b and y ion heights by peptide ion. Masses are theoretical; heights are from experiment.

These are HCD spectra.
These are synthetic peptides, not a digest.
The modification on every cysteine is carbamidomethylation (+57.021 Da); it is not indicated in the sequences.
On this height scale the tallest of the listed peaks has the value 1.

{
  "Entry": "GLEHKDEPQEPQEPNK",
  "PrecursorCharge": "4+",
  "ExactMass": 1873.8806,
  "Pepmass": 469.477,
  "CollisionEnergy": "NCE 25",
  "peak_list": [[147.1128, 0.132, "y1+"], [179.6079, 0.053, "y3++"], [244.1292, 0.026, "y4++"], [261.1557, 0.105, "y2+"], [345.5016, 0.053, "b9+++"], [356.6848, 0.447, "y6++"], [358.2085, 0.710, "y3+"], [405.1931, 0.053, "b7++"], [420.8667, 0.053, "b11+++"], [421.2061, 0.026, "y7++"], [453.7194, 0.053, "b8++"], [463.5529, 0.158, "b12+++"], [487.2511, 0.368, "y4+"], [517.7487, 0.474, "b9++"], [582.2700, 1.000, "b10++"], [598.2831, 0.184, "y10++"], [615.3097, 0.053, "y5+"], [630.7964, 0.290, "b11++"], [694.8257, 0.211, "b12++"], [712.3624, 0.316, "y6+"], [809.3788, 0.053, "b7+"], [841.4050, 0.158, "y7+"]]
}

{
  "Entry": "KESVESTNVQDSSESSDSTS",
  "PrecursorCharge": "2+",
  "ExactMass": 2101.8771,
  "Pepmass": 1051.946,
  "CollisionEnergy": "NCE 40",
  "peak_list": [[106.0499, 0.129, "y1+"], [207.0975, 0.774, "y2+"], [258.1448, 0.645, "b2+"], [294.1296, 0.161, "y3+"], [345.1768, 0.403, "b3+"], [409.1565, 0.065, "y4+"], [444.2453, 0.484, "b4+"], [573.2878, 0.919, "b5+"], [583.2206, 0.145, "y6+"], [609.2858, 0.097, "b11++"], [660.3199, 0.403, "b6+"], [761.3676, 0.403, "b7+"], [875.4105, 1.000, "b8+"], [974.4789, 0.952, "b9+"], [1102.5375, 0.323, "b10+"], [1217.5645, 0.226, "b11+"], [1304.5964, 0.048, "b12+"]]
}

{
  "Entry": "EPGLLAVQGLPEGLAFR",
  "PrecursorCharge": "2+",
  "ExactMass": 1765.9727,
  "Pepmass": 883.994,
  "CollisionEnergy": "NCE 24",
  "peak_list": [[175.1190, 0.036, "y1+"], [322.1874, 0.055, "y2+"], [393.2245, 0.109, "y3+"], [397.2082, 0.055, "b4+"], [510.2922, 0.146, "b5+"], [563.3300, 0.709, "y5+"], [581.3293, 0.146, "b6+"], [680.3978, 0.200, "b7+"], [685.8932, 0.036, "y13++"], [692.3726, 0.018, "y6+"], [770.9459, 0.018, "y15++"], [789.4254, 1.000, "y7+"], [808.4564, 0.146, "b8+"], [819.4723, 0.055, "y16++"], [865.4778, 0.073, "b9+"], [902.5094, 0.127, "y8+"], [959.5309, 0.673, "y9+"], [978.5618, 0.182, "b10+"], [1087.5895, 0.709, "y10+"], [1186.6578, 0.509, "y11+"], [1257.6949, 0.509, "y12+"], [1370.7791, 0.182, "y13+"]]
}

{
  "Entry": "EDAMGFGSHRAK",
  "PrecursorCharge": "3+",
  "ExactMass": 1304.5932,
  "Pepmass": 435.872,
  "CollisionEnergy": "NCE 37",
  "peak_list": [[147.1128, 0.120, "y1+"], [218.1499, 0.050, "y2+"], [245.0768, 0.080, "b2+"], [256.1586, 0.090, "y4++"], [299.6746, 0.120, "y5++"], [316.1139, 0.020, "b3+"], [328.1854, 0.330, "y6++"], [374.2510, 0.160, "y3+"], [401.7196, 0.230, "y7++"], [430.2303, 0.400, "y8++"], [495.7505, 0.120, "y9++"], [511.3099, 0.240, "y4+"], [531.2691, 0.020, "y10++"], [598.3420, 0.200, "y5+"], [655.3634, 1.000, "y6+"], [802.4318, 0.120, "y7+"], [859.4533, 0.370, "y8+"], [990.4938, 0.020, "y9+"]]
}

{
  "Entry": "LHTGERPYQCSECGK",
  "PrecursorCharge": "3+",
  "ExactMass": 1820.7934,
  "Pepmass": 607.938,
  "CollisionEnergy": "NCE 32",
  "peak_list": [[147.1128, 0.030, "y1+"], [204.1343, 0.080, "y2+"], [251.1503, 0.390, "b2+"], [352.1979, 0.040, "b3+"], [364.1649, 0.090, "y3+"], [493.2075, 0.010, "y4+"], [580.2396, 0.030, "y5+"], [642.7766, 0.030, "y10++"], [707.2979, 0.010, "y11++"], [729.8251, 0.010, "b12++"], [735.8087, 0.270, "y12++"], [740.2702, 0.040, "y6+"], [786.3325, 1.000, "y13++"], [854.8619, 0.040, "y14++"], [868.3287, 0.010, "y7+"], [1128.4448, 0.040, "y9+"]]
}

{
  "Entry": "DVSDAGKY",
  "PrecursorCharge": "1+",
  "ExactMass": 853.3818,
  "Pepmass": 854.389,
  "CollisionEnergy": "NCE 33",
  "peak_list": [[215.1026, 0.830, "b2+"], [302.1347, 0.300, "b3+"], [310.1761, 1.000, "y2+"], [367.1976, 0.870, "y3+"], [417.1616, 0.830, "b4+"], [438.2347, 0.680, "y4+"], [488.1987, 0.460, "b5+"], [545.2202, 0.260, "b6+"], [640.2937, 0.670, "y6+"], [739.3621, 0.250, "y7+"]]
}

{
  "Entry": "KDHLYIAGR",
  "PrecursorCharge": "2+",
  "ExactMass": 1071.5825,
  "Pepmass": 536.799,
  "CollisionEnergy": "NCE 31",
  "peak_list": [[175.1190, 0.206, "y1+"], [232.1404, 0.059, "y2+"], [244.1292, 0.088, "b2+"], [303.1775, 0.118, "y3+"], [381.1881, 0.177, "b3+"], [415.2376, 1.000, "y7++"], [416.2616, 0.206, "y4+"], [472.7511, 0.441, "y8++"], [494.2722, 0.206, "b4+"], [579.3250, 0.853, "y5+"], [692.4090, 0.529, "y6+"], [770.4196, 0.059, "b6+"], [829.4679, 0.323, "y7+"], [944.4948, 0.265, "y8+"]]
}

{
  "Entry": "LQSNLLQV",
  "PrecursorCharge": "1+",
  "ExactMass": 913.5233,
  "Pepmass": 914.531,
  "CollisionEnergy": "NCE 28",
  "peak_list": [[242.1499, 0.370, "b2+"], [246.1448, 0.200, "y2+"], [329.1819, 0.080, "b3+"], [359.2289, 0.080, "y3+"], [443.2249, 0.410, "b4+"], [472.3130, 0.020, "y4+"], [556.3090, 1.000, "b5+"], [586.3559, 0.020, "y5+"], [669.3930, 0.470, "b6+"], [673.3879, 0.050, "y6+"], [797.4516, 0.210, "b7+"], [801.4465, 0.030, "y7+"]]
}

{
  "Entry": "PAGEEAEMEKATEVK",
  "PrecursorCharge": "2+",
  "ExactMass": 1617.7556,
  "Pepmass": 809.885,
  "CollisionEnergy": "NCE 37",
  "peak_list": [[147.1128, 0.600, "y1+"], [169.0972, 1.000, "b2+"], [226.1186, 0.910, "b3+"], [246.1812, 0.630, "y2+"], [355.1612, 0.860, "b4+"], [375.2238, 0.080, "y3+"], [476.2715, 0.360, "y4+"], [484.2038, 0.490, "b5+"], [547.3086, 0.430, "y5+"], [555.2409, 0.260, "b6+"], [675.4036, 0.440, "y6+"], [684.2835, 0.340, "b7+"], [725.8401, 0.240, "y13++"], [761.3587, 0.270, "y14++"], [804.4462, 0.350, "y7+"], [815.3240, 0.180, "b8+"], [935.4866, 0.560, "y8+"], [944.3666, 0.220, "b9+"], [1064.5293, 0.500, "y9+"], [1072.4615, 0.080, "b10+"], [1135.5664, 0.640, "y10+"], [1143.4987, 0.070, "b11+"], [1264.6089, 0.320, "y11+"], [1373.5890, 0.060, "b13+"], [1450.6730, 0.190, "y13+"], [1521.7101, 0.140, "y14+"]]
}

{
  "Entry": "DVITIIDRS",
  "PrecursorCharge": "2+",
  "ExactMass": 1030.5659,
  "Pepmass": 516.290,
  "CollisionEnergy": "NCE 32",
  "peak_list": [[215.1026, 0.370, "b2+"], [262.1510, 0.130, "y2+"], [328.1867, 0.070, "b3+"], [377.1779, 0.090, "y3+"], [429.2344, 0.070, "b4+"], [490.2620, 0.400, "y4+"], [603.3461, 0.380, "y5+"], [704.3937, 1.000, "y6+"], [817.4778, 0.430, "y7+"]]
}

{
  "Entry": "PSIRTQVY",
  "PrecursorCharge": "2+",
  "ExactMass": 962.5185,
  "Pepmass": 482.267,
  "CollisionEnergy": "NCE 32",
  "peak_list": [[182.0812, 0.490, "y1+"], [185.0921, 0.120, "b2+"], [281.1496, 0.070, "y2+"], [333.6821, 0.050, "y5++"], [342.1954, 0.670, "b6++"], [391.7296, 0.160, "b7++"], [454.2773, 0.030, "b4+"], [555.3250, 0.050, "b5+"], [666.3569, 0.120, "y5+"], [683.3835, 0.840, "b6+"], [779.4410, 0.260, "y6+"], [782.4519, 0.320, "b7+"], [866.4730, 1.000, "y7+"]]
}